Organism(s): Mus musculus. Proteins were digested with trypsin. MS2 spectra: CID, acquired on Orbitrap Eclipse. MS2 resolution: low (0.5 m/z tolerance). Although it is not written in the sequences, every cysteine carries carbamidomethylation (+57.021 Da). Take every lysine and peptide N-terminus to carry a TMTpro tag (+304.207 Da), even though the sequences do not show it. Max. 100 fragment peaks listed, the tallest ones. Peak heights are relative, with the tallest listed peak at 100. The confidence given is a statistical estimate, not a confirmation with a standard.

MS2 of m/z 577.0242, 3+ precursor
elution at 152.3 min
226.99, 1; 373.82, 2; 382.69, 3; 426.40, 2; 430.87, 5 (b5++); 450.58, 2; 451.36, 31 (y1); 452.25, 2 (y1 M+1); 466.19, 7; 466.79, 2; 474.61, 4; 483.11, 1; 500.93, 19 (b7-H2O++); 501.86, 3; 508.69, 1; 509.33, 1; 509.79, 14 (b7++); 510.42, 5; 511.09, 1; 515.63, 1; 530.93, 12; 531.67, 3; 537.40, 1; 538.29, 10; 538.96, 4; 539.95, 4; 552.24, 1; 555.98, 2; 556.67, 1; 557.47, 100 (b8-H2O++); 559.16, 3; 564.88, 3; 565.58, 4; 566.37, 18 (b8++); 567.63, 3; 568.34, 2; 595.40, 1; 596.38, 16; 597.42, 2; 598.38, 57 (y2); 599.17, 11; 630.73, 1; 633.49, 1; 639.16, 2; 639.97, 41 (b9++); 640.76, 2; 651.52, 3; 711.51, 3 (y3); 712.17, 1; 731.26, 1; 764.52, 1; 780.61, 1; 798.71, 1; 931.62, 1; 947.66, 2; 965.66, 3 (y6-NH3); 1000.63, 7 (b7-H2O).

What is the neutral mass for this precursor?
(m/z − 1.00728) × 3 = 1728.051 Da.

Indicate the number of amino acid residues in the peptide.
A total of 10 residues.

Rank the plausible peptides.
- PMTLLASLFK | very strong

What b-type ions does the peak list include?
b5, b7, b8 and b9.

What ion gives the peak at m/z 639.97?
The m/z 639.97 peak is b9++, meaning the first 9 residues (PMTLLASLF), charge 2+.

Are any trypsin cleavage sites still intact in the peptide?
None were missed.